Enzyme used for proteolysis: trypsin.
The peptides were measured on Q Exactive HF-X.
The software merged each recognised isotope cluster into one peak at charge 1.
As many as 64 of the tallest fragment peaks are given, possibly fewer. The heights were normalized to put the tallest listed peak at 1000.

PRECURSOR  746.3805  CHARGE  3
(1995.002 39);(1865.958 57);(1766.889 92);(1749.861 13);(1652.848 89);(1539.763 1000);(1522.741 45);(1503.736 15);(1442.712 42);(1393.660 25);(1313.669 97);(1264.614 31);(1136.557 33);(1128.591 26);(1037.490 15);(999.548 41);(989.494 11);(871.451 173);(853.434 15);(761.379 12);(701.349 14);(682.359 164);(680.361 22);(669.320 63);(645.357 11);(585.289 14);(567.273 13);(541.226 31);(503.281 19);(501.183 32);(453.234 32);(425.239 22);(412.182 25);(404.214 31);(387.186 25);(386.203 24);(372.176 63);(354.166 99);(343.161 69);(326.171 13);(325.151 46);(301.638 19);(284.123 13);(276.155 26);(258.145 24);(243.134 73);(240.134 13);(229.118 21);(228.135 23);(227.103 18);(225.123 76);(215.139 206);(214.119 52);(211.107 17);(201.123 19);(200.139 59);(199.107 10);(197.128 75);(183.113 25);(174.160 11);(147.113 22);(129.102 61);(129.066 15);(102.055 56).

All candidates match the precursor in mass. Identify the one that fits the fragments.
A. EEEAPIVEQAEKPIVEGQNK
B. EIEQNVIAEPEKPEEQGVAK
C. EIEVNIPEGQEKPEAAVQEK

The answer is EIEVNIPEGQEKPEAAVQEK, option C.

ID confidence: high, 99%
Peak annotations: 147.113 -> y1 +K | 276.155 -> y2 +E | 404.214 -> y3 +Q | 503.281 -> y4 +V | 645.357 -> y6 +AA | 871.451 -> y8 +PE | 999.548 -> y9 +K | 1128.591 -> y10 +E | 1313.669 -> y12 +GQ | 1442.712 -> y13 +E | 1539.763 -> y14 +P | 1652.848 -> y15 +I | 1766.889 -> y16 +N | 1865.958 -> y17 +V | 1995.002 -> y18 +E | 243.134 -> b2 +EI | 372.176 -> b3 +E | 585.289 -> b5 +VN | 129.102 -> y1-H2O | 258.145 -> y2-H2O | 386.203 -> y3-H2O | 387.186 -> y3-NH3 | 853.434 -> y8-H2O | 1522.741 -> y14-NH3 | 761.379 -> y14-H2O++ | 1749.861 -> y16-NH3 | 989.494 -> y18-NH3++ | 225.123 -> b2-H2O | 354.166 -> b3-H2O | 453.234 -> b4-H2O | 567.273 -> b5-H2O | 680.361 -> b6-H2O | 102.055 -> a1 | 215.139 -> a2 | 199.107 -> internal-PE-CO | 200.139 -> internal-NI-CO | 201.123 -> internal-EV-CO | 211.107 -> internal-EV-H2O | 214.119 -> internal-VN | 227.103 -> internal-PE | 228.135 -> internal-NI | 229.118 -> internal-EV | 284.123 -> internal-PEG | 325.151 -> internal-EVN-H2O | 343.161 -> internal-EVN | 412.182 -> internal-PEGQ | 541.226 -> internal-PEGQE | 669.320 -> internal-PEGQEK